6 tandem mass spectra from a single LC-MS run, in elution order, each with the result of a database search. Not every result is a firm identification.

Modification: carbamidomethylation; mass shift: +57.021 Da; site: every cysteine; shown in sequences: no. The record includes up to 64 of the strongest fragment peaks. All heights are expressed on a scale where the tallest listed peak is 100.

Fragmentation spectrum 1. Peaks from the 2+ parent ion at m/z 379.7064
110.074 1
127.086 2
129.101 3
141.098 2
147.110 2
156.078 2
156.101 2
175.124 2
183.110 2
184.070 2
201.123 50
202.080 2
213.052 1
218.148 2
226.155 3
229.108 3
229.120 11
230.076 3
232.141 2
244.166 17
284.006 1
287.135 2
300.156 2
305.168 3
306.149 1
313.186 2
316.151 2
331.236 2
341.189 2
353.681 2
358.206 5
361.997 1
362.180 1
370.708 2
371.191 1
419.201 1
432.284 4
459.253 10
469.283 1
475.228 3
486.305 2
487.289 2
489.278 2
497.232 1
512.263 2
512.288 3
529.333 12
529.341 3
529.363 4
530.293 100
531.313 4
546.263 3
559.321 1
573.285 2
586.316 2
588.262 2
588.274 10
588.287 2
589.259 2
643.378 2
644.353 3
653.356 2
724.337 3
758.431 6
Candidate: DIATNPK
Match confidence: probable, 95%
Runners-up: none close
Elemental formula: C32H55N9O12 | Mass error: +1.6 ppm | Share of listed intensity explained: 64% | Cleavages seen: 6 of 6 | Neutral mass: 757.398 Da | Residues the ladder does not order: none
Ions assigned: {"530.293": "y5", "201.123": "a2", "244.166": "y2", "229.120": "b2", "459.253": "y4", "358.206": "y3", "512.288": "y5-H2O", "129.101": "y1-H2O", "226.155": "y2-H2O", "341.189": "y3-NH3", "287.135": "int ATN", "147.110": "y1", "643.378": "y6", "300.156": "b3", "313.186": "y6-H2O^2+", "371.191": "parent-NH3^2+", "497.232": "b5-H2O"}

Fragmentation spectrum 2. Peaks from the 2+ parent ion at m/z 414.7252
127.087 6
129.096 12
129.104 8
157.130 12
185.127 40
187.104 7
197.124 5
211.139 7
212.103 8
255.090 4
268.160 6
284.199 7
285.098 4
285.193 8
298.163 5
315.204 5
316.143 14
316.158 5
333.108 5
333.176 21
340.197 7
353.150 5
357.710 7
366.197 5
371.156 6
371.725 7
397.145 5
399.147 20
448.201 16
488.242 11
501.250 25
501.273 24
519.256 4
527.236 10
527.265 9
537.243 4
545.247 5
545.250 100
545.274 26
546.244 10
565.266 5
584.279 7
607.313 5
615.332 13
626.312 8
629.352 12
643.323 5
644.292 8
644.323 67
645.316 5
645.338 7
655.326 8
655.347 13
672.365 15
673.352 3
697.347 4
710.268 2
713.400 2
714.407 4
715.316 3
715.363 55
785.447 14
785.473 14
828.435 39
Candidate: IAVPDGEK
Match confidence: probable, 90%
Runners-up: none close
Elemental formula: C36H61N9O13 | Mass error: -3.7 ppm | Share of listed intensity explained: 43% | Cleavages seen: 5 of 7 | Neutral mass: 827.436 Da | Residues the ladder does not order: G6-K8
Ions assigned: {"545.250": "y5", "644.323": "y6", "715.363": "y7", "185.127": "b2", "333.176": "y3", "399.147": "int PDGE", "448.201": "y4", "527.236": "y5-H2O", "626.312": "y6-H2O", "284.199": "b3", "697.347": "y7-H2O"}

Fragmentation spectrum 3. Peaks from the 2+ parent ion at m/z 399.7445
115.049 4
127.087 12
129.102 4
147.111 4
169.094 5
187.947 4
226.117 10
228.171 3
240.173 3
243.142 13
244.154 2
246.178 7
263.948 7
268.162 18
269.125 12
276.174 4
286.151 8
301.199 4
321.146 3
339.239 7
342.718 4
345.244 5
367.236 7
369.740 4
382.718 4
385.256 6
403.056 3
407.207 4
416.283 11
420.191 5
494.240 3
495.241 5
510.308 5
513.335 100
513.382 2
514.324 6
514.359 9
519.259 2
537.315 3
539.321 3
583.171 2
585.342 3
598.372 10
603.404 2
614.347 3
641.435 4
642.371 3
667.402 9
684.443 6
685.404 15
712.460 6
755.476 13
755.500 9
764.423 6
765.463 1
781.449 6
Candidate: unidentified
Neutral mass: 797.474 Da

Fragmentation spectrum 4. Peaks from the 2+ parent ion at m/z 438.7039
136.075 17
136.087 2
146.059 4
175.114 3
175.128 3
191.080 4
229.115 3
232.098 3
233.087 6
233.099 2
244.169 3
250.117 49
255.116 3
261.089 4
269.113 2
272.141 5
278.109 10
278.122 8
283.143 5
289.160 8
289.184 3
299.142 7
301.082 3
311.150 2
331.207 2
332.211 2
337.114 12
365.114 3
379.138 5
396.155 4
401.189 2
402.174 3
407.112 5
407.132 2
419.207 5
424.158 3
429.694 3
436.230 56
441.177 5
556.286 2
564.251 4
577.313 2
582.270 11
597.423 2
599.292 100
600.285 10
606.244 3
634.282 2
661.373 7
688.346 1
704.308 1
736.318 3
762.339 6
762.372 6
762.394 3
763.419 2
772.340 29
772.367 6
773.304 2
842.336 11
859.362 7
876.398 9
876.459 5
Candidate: unidentified
Neutral mass: 875.393 Da

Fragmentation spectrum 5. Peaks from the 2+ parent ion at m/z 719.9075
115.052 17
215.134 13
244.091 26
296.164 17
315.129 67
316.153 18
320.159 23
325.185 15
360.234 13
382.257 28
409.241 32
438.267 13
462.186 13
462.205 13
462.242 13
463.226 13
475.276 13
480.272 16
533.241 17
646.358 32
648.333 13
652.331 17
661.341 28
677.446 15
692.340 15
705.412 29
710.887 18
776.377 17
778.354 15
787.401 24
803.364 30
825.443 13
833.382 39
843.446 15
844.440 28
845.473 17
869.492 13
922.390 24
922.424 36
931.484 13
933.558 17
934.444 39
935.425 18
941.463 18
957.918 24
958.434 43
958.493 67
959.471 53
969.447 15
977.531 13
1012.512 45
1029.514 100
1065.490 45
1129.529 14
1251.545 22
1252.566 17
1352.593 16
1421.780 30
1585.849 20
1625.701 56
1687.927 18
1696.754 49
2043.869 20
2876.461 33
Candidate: unknown
Neutral mass: 1437.800 Da

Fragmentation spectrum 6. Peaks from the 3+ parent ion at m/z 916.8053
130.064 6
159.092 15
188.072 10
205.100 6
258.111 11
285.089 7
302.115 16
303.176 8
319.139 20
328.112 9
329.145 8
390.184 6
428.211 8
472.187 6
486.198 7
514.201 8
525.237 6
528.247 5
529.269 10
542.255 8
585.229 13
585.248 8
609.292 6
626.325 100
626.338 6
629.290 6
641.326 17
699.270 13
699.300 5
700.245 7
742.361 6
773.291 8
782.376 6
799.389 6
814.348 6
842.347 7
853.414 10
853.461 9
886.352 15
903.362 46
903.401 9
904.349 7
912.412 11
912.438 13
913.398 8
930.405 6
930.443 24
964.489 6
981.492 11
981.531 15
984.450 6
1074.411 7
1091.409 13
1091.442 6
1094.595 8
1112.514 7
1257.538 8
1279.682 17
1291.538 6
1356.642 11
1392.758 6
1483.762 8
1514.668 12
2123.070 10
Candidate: VDGQQLPDMQLMLGQLQNLPPEQR
Match confidence: secure, 99%
Runners-up: none close
Elemental formula: C117H194N34O38S2 | Mass error: +7.5 ppm | Share of listed intensity explained: 36% | Cleavages seen: 13 of 23 | Neutral mass: 2747.394 Da | Residues the ladder does not order: V1-Q5, P7-D8, L11-M12, G14-Q15, N18-L19, P21-E22, Q23-R24
Ions assigned: {"626.325": "y5", "641.326": "b6", "1279.682": "y11", "981.531": "y8", "1356.642": "b12", "2123.070": "b19", "853.414": "b8", "529.269": "y4", "853.461": "y7", "1094.595": "y9", "303.176": "y2", "1112.514": "b10", "609.292": "y5-NH3", "1392.758": "y12", "984.450": "b9", "964.489": "y8-NH3", "472.187": "int PDMQ", "528.247": "b5"}

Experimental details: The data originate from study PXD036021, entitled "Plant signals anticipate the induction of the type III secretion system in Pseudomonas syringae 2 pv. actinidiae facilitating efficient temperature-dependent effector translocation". Source organism: Pseudomonas syringae. Culture supernatants concentrated (3 kDa), acetone precipitated, solubilized in urea/thiourea/CHAPS, trypsin digested; micro-LC C18, TripleTOF 5600+, DDA and DIA (SWATH) label-free. Cleaved with trypsin. Spectrometer: TripleTOF 5600.